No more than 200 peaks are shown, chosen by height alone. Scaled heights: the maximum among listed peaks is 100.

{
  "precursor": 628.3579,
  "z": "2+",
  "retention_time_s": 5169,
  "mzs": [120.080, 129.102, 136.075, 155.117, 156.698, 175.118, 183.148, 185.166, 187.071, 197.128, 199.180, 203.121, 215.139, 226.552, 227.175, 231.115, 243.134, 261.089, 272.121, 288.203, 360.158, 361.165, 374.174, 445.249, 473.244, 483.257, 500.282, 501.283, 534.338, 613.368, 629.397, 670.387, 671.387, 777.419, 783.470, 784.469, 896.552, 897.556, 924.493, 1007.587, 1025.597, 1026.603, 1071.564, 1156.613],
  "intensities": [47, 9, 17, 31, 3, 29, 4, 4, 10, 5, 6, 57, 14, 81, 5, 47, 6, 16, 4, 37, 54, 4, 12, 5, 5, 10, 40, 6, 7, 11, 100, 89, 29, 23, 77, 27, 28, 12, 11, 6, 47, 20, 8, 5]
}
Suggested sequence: VMEILGLPVER
Match confidence: 0.99
Runners-up: none
Calculated mass: 1254.7006 Da; Bonds covered: 7 of 10; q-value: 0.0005; Protein: Ketoacyl-ACP synthase III (CBS1_09885, A0ABX5QTX3); Position in protein: 262-272; Organism: Fervidobacterium changbaicum; Measured neutral mass: 1254.701 Da
Assignments:
y1+: 175.12
internal PV: 197.13
internal IL-CO: 199.18
a2+: 203.12
internal EI-CO: 215.14
internal IL: 227.18
b2+: 231.12
internal EI: 243.13
internal ME: 261.09
b3+: 360.16
b3+ isotope: 361.17
internal MEI: 374.17
a4+: 445.25
b4+: 473.24
y4-NH3+: 483.26
y4+: 500.28
y4+ isotope: 501.28
y5+: 613.37
y6+: 670.39
y6+ isotope: 671.39
y7+: 783.47
y7+ isotope: 784.47
y8+: 896.55
y8+ isotope: 897.56
y9-H2O+: 1007.59
y9+: 1025.60
y9+ isotope: 1026.60
Apparently also in the isolation window: GEFFNEFVIR [z=2] - b2+ 187.07, y2+ 288.20, y4+ 534.34, y6+ 777.42, y7+ 924.49, y8+ 1071.56

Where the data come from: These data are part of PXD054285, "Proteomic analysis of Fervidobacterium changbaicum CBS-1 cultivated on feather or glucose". The sample was taken from Fervidobacterium changbaicum. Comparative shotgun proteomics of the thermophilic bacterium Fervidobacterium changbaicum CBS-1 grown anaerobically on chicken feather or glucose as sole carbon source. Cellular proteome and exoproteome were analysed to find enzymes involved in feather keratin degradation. Sample details: strain: CBS-1; genome: CP026721. The proteins were cleaved with trypsin. The measurements were made on Orbitrap Exploris 480.